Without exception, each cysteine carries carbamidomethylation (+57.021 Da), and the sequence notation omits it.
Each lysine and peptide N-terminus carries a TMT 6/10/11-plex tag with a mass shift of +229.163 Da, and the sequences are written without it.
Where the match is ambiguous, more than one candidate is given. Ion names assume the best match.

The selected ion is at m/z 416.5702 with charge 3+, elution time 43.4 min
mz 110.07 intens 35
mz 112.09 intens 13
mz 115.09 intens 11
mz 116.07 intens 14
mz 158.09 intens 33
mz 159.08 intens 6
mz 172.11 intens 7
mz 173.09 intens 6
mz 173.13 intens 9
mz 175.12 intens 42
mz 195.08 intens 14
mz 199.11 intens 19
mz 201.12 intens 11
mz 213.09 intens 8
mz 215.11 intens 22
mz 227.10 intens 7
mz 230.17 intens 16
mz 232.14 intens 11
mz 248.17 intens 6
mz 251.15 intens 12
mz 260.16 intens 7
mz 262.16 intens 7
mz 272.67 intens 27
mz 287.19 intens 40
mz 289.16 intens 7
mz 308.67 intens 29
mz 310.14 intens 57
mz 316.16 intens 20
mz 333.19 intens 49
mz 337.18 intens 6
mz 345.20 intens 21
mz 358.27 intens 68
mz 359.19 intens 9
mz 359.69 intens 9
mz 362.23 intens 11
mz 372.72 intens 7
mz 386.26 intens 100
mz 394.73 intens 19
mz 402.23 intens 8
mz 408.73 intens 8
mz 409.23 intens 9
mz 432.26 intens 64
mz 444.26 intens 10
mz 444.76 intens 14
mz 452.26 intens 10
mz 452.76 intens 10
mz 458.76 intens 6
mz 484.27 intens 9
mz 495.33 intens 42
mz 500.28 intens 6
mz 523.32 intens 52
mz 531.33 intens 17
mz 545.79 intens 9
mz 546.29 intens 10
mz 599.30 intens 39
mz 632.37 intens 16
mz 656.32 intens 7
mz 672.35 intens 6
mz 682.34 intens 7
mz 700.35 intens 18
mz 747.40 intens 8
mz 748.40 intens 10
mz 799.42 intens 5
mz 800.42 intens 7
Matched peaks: 175.12 y1, 232.14 y2, 333.19 y3, 432.26 y4, 531.33 y5, 632.37 y6, 747.40 y7, 452.26 y8^2, 345.20 b1, 251.15 b2^2, 308.67 b3^2, 359.19 b4^2, 408.73 b5^2, 158.09 y1-NH3, 215.11 y2-NH3, 316.16 y3-NH3, 484.27 b2-NH3, 599.30 b3-NH3, 700.35 b4-NH3, 799.42 b5-NH3, 112.09 immonium R-NH3, 230.17 cleaved tag, 452.76 y8^2+i
Putative peptide: DRDTVVTGR (high, 99%)
PTMs: only the fixed ones
Chemical formula: C48[13C]4H91N16[15N]O18
Calculated mass: 1246.6833 Da
Mass error: +4.4 ppm
Cleavages seen: 8 of 8
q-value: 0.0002
Protein's organism: Desulfitobacterium hafniense
Measured neutral mass: 1246.689 Da

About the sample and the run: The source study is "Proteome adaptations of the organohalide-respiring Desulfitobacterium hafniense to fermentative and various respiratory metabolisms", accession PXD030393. Sample from Desulfitobacterium hafniense DCB-2. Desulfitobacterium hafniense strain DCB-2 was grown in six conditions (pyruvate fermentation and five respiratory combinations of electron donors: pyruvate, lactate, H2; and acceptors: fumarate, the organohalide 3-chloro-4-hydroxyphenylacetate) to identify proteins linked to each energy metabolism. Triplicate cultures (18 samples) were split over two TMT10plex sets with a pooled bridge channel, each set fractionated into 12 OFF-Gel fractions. Sample details: strain: DCB-2; material: cells; extract: OFF-Gel peptide fraction; fraction: 02. Enzyme: trypsin. How were the spectra acquired? On Orbitrap Fusion Lumos, using HCD.